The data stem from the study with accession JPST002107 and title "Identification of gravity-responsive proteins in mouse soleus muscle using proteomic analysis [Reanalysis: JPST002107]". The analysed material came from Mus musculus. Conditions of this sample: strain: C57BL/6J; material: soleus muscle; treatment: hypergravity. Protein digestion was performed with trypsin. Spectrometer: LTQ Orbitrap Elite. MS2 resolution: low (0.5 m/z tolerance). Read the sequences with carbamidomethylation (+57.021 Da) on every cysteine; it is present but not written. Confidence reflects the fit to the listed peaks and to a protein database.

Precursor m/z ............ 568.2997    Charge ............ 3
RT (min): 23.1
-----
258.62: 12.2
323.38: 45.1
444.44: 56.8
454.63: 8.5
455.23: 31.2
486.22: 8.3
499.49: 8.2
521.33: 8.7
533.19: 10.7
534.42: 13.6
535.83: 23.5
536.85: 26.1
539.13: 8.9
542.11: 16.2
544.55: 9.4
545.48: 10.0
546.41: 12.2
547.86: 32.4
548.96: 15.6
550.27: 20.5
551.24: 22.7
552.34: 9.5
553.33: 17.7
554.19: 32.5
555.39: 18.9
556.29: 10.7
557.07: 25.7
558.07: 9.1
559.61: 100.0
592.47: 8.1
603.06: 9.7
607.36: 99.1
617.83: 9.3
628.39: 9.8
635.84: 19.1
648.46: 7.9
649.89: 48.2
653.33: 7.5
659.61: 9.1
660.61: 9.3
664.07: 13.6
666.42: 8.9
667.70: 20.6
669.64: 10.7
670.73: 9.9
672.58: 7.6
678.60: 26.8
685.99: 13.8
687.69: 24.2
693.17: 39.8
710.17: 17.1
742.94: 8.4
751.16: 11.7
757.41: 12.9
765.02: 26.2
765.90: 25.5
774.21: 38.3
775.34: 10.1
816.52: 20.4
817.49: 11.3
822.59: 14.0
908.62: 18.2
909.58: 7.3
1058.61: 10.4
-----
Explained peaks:
mz,ion
323.38,y5^2
444.44,y7^2
628.39,y5-17
659.61,y11^2
672.58,b11^2
710.17,y12^2
757.41,y6-17
765.02,b13^2 or y13-18^2
774.21,y13^2
816.52,b7
817.49,b7 isotope
1058.61,b9
Plausible peptides:
  RQTTTVELEERGQR | secure, 99%
Molecular formula: C68H119N25O26 | Error: +0.9 ppm | Share of listed intensity explained: 21% | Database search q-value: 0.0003 | Protein: Myomesin-3 (Myom3, A2ABU4)